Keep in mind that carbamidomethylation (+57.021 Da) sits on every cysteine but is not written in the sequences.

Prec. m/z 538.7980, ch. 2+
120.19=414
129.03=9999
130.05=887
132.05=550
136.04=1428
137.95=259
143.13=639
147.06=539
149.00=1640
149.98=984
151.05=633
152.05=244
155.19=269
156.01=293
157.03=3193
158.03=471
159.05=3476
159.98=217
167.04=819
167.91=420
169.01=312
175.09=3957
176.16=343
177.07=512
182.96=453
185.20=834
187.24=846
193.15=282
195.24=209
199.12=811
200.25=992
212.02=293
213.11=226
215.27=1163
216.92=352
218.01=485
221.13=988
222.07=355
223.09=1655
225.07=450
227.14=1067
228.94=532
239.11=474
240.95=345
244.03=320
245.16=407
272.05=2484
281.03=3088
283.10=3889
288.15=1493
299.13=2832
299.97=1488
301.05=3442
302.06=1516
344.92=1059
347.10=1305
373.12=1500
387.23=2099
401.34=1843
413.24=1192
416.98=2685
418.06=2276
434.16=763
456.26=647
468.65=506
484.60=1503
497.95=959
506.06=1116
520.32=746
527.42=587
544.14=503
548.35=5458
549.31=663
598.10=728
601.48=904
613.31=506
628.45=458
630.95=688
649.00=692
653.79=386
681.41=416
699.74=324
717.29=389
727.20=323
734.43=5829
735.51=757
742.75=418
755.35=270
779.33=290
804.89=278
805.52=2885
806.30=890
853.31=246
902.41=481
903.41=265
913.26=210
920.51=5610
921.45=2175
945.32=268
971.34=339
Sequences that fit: {"GVDAWFLIR": "almost certain"}
Mods: none
Explained intensity: 42%
Backbone bonds with an ion: 7 of 8
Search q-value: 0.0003
Organism: Mycolicibacterium smegmatis
Ion assignments: 129.03 is a2, 734.43 is y5, 920.51 is y7, 548.35 is y4, 175.09 is y1, 159.05 is imm. W, 157.03 is b2, 805.52 is y6, 272.05 is b3, 921.45 is y7 13C, 401.34 is y3, 288.15 is y2, 735.51 is y5 13C, 549.31 is y4 13C, 120.19 is imm. F, 244.03 is a3

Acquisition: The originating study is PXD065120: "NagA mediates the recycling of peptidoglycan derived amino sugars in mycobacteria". Derived from Mycolicibacterium smegmatis. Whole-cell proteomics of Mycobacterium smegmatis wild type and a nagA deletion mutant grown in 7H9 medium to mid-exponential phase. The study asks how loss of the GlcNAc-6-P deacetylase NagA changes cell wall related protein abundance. Proteolytic enzyme: trypsin. What were the spectra measured on? Orbitrap Fusion. Low-resolution MS/MS; allow 0.5 m/z on fragment masses.